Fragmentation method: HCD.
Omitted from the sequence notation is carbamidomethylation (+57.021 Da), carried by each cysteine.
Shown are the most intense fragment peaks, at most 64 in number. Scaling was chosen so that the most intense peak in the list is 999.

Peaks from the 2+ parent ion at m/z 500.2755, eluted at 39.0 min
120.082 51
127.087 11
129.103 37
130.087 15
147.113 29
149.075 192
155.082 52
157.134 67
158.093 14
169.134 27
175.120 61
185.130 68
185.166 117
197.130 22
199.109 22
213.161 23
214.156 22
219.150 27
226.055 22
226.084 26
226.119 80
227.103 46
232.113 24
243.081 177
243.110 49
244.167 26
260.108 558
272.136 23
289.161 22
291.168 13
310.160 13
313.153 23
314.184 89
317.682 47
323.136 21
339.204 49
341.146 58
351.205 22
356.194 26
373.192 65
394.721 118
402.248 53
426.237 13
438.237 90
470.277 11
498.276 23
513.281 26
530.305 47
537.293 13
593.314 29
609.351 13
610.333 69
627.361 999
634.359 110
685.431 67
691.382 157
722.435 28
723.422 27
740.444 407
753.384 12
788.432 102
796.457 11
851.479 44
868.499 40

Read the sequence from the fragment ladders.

Precursor at m/z 500.2755 and 2+, hence neutral mass 998.536 Da.

y series, read from the C-terminus, beginning at water plus a proton (19.018):
y1 175.120: +156.102 = R
y2 289.161: +114.041 = N
y3 402.248: +113.087 = L/I
y4 530.305: +128.057 = Q
y5 627.361: +97.056 = P
y6 740.444: +113.083 = L/I
y7 868.499: +128.055 = Q
From the final y ion to the full peptide (MH+): 131.04 = M

b series, read from the N-terminus, starting from a proton (1.007):
b2 260.108: +259.101 = a mass that would fit C(+57.02) + V, or M + Q
b3 373.192: +113.084 = L/I

Peptide match MQLPQLNR; calc. mass 998.533 Da. Caveat: nothing in these steps tells L from I.

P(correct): 99%
Assigned peaks: 627.361 = y5+ | 260.108 = b2+ | 740.444 = y6+ | 243.081 = b2-NH3+ | 314.184 = y5++ | 226.119 = internal-PQ | 610.333 = y5-NH3+ | 373.192 = b3+ | 175.120 = y1+ | 402.248 = y3+ | 339.204 = internal-QLP | 530.305 = y4+ | 851.479 = y7-NH3+ | 868.499 = y7+ | 723.422 = y6-NH3+ | 356.194 = internal-QLN | 513.281 = y4-NH3+ | 232.113 = a2+ | 272.136 = y2-NH3+ | 289.161 = y2+ | 158.093 = y1-NH3+ | 426.237 = y7-NH3++